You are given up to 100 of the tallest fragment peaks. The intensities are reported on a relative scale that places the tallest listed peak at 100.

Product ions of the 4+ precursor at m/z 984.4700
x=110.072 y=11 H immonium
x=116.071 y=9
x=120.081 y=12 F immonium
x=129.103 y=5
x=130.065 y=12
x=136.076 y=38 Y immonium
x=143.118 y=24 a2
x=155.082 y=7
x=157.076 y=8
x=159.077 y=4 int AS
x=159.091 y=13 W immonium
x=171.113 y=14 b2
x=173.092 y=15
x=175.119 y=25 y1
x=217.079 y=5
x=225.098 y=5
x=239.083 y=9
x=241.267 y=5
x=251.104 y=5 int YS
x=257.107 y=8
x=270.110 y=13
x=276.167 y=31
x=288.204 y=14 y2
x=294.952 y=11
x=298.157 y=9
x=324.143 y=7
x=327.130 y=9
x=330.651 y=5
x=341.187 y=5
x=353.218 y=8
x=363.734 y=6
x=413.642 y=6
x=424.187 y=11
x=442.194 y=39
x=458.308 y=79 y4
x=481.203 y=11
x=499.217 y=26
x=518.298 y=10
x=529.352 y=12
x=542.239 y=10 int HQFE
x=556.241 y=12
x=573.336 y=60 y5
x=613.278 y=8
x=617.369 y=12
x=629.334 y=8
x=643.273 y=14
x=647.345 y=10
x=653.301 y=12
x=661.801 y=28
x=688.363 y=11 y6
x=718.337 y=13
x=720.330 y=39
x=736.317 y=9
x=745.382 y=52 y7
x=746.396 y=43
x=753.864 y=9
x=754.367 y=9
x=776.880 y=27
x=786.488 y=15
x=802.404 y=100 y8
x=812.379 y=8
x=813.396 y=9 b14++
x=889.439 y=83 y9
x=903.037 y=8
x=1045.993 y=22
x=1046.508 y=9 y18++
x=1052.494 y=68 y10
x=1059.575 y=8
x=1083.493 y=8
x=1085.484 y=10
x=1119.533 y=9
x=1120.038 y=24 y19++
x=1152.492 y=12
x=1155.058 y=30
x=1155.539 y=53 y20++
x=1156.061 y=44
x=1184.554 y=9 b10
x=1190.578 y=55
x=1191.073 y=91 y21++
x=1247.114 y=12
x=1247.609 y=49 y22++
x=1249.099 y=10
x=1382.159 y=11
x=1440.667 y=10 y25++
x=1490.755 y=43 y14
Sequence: VASWQAHQFEAWIAAFN(+0.98)YWHPEIVYSGGDDGLLR
Confidence: 65%
Other contenders: VASWQAHQFEAWIAAFNYWHPEIVYSGGDDGLLR via the M+1 peak (20%); VASWQ(+0.98)AHQFEAWIAAFNYWHPEIVYSGGDDGLLR (5%); VASWQAHQ(+0.98)FEAWIAAFNYWHPEIVYSGGDDGLLR (5%)
Protein match: Diphthine methyltransferase (DPH7, Q9BTV6)

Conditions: The specimen is from Homo sapiens. Digestion of the proteins employed trypsin. Frag. method: HCD.